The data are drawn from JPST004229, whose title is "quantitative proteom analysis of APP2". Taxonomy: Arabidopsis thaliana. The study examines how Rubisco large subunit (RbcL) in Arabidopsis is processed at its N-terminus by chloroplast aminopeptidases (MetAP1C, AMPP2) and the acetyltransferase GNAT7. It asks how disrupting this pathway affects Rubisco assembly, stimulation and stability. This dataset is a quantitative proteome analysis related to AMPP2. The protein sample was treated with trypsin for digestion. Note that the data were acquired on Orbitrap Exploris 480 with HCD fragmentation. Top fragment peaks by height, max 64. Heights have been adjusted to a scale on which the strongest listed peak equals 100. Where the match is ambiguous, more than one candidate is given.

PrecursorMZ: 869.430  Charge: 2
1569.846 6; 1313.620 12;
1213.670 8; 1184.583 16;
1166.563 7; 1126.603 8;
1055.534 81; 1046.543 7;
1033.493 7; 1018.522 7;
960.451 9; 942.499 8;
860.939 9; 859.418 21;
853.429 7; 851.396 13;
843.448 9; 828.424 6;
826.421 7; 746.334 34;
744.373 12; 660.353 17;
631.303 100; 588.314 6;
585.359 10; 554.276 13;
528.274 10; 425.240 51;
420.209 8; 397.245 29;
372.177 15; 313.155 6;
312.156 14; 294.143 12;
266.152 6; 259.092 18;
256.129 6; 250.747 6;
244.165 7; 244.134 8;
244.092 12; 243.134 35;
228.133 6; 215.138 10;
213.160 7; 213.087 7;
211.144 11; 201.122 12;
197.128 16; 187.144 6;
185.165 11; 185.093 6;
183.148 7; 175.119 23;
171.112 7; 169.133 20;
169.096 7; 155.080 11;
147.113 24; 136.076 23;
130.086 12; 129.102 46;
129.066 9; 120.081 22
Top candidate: [Gln->pyro-Glu]-QTVIEEPVIDPNSGEK (prob. 99%)
PTMs: cyclisation to pyroglutamate on the N-terminus
Calculated monoisotopic mass: 1736.8469 Da
Backbone bonds with an ion: 10 of 15
Order not shown by the fragments: Q1-T2, P7-V8, P11-N12, S13-E15
What each peak is: y6 at 631.303, y10 at 1055.534, b4 at 425.240, y1-H2O at 129.102, internal IE at 243.134, y7 at 746.334, a4 at 397.245, y1 at 147.113, y8 at 859.418, internal PV-CO at 169.133, internal EE at 259.092, y11 at 1184.583, internal PV at 197.128, internal IEE at 372.177, b3 at 312.156, b5 at 554.276, y12 at 1313.620, y1-NH3 at 130.086, internal TV at 201.122, b3-H2O at 294.143, internal VI-CO at 185.165, internal IE-CO at 215.138, y10 2+ at 528.274, y4 at 420.209, y11-H2O at 1166.563, b2 at 213.087, internal VI at 213.160, a2 at 185.093